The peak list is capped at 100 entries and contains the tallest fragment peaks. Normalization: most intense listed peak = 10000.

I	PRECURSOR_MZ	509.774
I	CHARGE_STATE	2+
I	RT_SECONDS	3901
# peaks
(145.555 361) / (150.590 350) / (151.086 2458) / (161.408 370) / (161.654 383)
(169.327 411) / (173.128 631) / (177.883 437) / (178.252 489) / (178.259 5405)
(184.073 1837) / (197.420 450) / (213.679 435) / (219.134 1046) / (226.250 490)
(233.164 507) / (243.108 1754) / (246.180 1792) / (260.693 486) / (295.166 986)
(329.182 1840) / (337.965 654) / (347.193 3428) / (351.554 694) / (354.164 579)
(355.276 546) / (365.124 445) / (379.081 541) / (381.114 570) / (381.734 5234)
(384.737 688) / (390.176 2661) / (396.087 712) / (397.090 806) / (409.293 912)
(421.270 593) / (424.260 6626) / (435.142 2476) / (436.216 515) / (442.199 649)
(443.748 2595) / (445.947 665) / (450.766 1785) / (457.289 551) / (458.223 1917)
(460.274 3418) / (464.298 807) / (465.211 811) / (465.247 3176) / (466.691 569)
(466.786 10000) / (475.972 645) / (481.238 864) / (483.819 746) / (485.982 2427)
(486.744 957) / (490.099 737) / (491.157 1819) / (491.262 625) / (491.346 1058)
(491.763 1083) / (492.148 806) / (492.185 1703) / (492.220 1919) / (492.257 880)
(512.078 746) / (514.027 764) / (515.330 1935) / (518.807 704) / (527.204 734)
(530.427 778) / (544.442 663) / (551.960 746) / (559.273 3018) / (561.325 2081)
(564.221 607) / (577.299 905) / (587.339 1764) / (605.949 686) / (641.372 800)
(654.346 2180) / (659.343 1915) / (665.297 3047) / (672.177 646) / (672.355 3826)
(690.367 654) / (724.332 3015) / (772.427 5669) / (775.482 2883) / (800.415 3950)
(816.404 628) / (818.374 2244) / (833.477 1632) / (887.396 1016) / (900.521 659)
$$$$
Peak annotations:
* 219.13 = y2 +LS
* 347.19 = y3 +Q
* 460.27 = y4 +L
* 561.33 = y5 +T
* 458.22 = b4
* 559.27 = b5 +T
* 672.36 = b6 +L
* 800.42 = b7 +Q
* 654.35 = b6-H2O
* 329.18 = a3
Leading candidate: DLQTTLQLS, probability 0.55 / SLQETIQSL, probability 0.25
Observed mass: 1017.533 Da

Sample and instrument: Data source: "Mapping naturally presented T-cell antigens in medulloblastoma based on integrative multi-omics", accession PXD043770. The analysed material came from Homo sapiens. The sample: material: brain tumor tissue; clinical group: medulloblastoma; extract: HLA class I immunoprecipitation (W6/32). Keep in mind that nobody digested this sample with a protease before measuring it. Run on Orbitrap Fusion Lumos, fragmented with CID.